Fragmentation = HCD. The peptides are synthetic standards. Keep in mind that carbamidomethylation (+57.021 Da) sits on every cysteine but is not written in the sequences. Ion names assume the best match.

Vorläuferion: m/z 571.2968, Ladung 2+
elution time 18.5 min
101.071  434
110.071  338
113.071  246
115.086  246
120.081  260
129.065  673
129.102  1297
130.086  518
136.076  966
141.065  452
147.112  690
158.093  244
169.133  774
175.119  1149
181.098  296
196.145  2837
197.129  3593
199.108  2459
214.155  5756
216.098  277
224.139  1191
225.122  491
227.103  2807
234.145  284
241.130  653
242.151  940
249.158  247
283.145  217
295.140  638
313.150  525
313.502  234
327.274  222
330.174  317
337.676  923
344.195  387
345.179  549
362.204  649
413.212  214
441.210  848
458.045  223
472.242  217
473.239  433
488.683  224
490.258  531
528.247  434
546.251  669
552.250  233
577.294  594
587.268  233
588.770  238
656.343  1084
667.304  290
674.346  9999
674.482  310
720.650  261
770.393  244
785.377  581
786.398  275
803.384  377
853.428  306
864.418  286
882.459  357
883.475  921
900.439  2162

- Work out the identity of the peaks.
  147.112 y(1) +K; 234.145 y(2) +S; 362.204 y(3) +Q; 490.258 y(4) +Q; 577.294 y(5) +S; 674.346 y(6) +P; 337.676 y(6)^2+; 803.384 y(7) +E; 900.439 y(8) +P; 242.151 b(2) +QL; 129.102 y(1)-18; 130.086 y(1)-17; 344.195 y(3)-18; 345.179 y(3)-17; 473.239 y(4)-17; 656.343 y(6)-18; 785.377 y(7)-18; 224.139 b(2)-18; 225.122 b(2)-17; 101.071 a(1); 214.155 a(2); 199.108 PE-28 internal; 216.098 SQ internal; 227.103 PE internal; 295.140 PSQ-18 internal; 313.150 PSQ internal; 441.210 PSQQ internal; 667.304 PEPSQQ internal

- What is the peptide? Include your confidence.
  QLPEPSQQSK (prob. 0.99)

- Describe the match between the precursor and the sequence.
  Error +1.4 ppm vs. calculated m/z 571.2960.

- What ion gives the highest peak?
  The signal at m/z 674.346 is annotated y(6): the last 6 residues (PSQQSK), charge 1+.